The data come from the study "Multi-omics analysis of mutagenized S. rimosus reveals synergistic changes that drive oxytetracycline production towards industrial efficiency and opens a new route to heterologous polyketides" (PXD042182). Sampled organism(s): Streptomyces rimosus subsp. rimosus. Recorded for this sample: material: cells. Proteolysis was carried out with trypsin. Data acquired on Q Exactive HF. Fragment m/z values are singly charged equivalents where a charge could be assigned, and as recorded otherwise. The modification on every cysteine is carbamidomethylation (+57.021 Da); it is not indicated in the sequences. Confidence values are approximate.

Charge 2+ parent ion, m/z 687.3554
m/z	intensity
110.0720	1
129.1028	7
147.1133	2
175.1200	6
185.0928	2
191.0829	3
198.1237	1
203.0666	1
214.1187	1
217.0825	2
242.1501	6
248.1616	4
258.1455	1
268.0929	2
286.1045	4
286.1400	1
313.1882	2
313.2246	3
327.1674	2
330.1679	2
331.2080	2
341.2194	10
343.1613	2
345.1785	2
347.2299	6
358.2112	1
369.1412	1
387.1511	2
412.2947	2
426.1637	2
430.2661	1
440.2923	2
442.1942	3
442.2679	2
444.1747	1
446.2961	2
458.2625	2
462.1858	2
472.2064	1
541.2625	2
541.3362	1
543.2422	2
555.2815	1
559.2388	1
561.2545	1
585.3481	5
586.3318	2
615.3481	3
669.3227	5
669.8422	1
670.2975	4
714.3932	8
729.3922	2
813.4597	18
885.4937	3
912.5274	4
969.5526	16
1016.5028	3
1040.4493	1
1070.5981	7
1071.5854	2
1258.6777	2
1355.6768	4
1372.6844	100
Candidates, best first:
- N(deam)STTGVVEARPNK, 99%
PTMs: deamidation on N1; Chemical formula: C56H96N18O22; Calculated mass: 1372.6947 Da; Precursor error: +1.2 ppm; Explained intensity: 30%; Cleavages seen: 10 of 12; Protein match: 2,3,4,5-tetrahydropyridine-2,6-dicarboxylate N-succinyltransferase (dapD, A0ABY3Z979); Residues: 315-327; Taxon: Streptomyces rimosus; Order not fixed by the main ion series: A9-R10, P11-N12
Identified fragments: 147.1133 y1; 358.2112 y3; 585.3481 y5; 714.3932 y6; 813.4597 y7; 912.5274 y8; 969.5526 y9; 1070.5981 y10; 586.3318 y11²⁺; 1258.6777 y12; 203.0666 b2; 462.1858 b5; 561.2545 b6; 1016.5028 b10; 129.1028 y1-H2O; 286.1045 b3-H2O; 387.1511 b4-H2O; 444.1747 b5-H2O; 543.2422 b6-H2O; 258.1455 int(TGV)